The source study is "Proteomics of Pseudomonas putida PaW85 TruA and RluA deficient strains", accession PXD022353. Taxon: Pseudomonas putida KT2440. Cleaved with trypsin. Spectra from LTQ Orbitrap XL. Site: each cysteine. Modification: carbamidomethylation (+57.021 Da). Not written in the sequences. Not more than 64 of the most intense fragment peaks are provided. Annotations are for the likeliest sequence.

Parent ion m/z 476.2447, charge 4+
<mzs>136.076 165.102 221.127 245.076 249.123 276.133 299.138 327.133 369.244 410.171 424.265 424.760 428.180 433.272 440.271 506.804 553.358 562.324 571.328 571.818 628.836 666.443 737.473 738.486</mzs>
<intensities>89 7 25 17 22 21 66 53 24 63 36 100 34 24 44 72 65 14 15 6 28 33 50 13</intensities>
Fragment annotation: {"440.271": "y_3", "553.358": "y_4", "666.443": "y_5", "737.473": "y_6", "369.244": "y_6++", "433.272": "y_7++", "506.804": "y_8++", "571.328": "y_9++", "628.836": "y_10++", "327.133": "b_2", "428.180": "b_3", "424.760": "y_7-NH3++", "562.324": "y_9-H2O++", "410.171": "b_3-H2O", "299.138": "a_2", "221.127": "TF-CO internal", "245.076": "DE internal", "249.123": "TF internal", "276.133": "FQ internal", "136.076": "immonium Y"}
Candidates:
1. YYTFADEFQAILHRK | very high, 99%
Modified residues: none
Formula: C90H128N22O24
Theoretical neutral mass: 1900.9472 Da
Intensity explained: 93%
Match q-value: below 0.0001
From protein: Tol-Pal system protein TolQ (tolQ, Q88NI8)
Location: 211-225
Precursor neutral mass: 1900.950 Da
Residues whose order the peaks leave open: F4-A5, H13-K15